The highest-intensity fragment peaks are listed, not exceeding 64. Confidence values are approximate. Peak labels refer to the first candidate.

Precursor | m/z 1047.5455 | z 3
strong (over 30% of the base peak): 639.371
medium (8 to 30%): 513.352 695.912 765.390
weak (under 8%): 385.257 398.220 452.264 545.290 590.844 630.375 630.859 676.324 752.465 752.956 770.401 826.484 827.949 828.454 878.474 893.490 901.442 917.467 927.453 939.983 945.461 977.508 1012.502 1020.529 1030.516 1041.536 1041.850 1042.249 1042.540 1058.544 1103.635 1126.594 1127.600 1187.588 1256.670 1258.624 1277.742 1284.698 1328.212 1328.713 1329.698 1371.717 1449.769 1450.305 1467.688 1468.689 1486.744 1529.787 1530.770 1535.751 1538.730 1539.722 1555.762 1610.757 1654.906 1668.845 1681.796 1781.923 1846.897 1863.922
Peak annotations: y(3) (385.257), y(4) (513.352), y(7) (826.484), y(10)^2 (590.844), y(11) (1277.742), y(11)^2 (639.371), y(12)^2 (695.912), y(13)^2 (752.465), y(14) (1654.906), y(14)^2 (827.949), y(17)^2 (977.508), y(23)^2 (1284.698), y(24)^2 (1328.212), b(10) (945.461), b(11) (1058.544), b(12) (1187.588), b(13) (1258.624), b(14) (1371.717), b(15) (1486.744), b(18) (1863.922), y(11)-H2O^2 (630.375), y(11)-NH3^2 (630.859), b(10)-H2O (927.453), b(18)-NH3 (1846.897), a(10) (917.467), prec-H2O^3 (1041.536), internal PPTR (452.264), y(14)^2 iso1 (828.454), y(24)^2 iso1 (1328.713)
Best match: KDGNASGTTLLEALDC(+47.98)ILPPTRPTDKPLR
Match confidence: 90%
Chemical formula: C133H226N38O47S
Calculated monoisotopic mass: 3139.6183 Da
Precursor error: -1.2 ppm
Share of listed intensity explained: 72%
Bond coverage: 15 of 28
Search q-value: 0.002
Measured neutral mass: 3139.615 Da
Order not shown by the fragments: K1-A5, G7-L10, P20-R22, P23-D25, P27-R29

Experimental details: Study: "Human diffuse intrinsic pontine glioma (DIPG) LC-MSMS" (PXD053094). Species of origin: Homo sapiens. Recorded for this sample: material: anti-Flag immunoprecipitate from whole-cell lysate; extract: Flag affinity pull-down, SDS-PAGE gel bands. Digest: trypsin. Mass spectrometer: Q Exactive HF. Fragmentation method: HCD.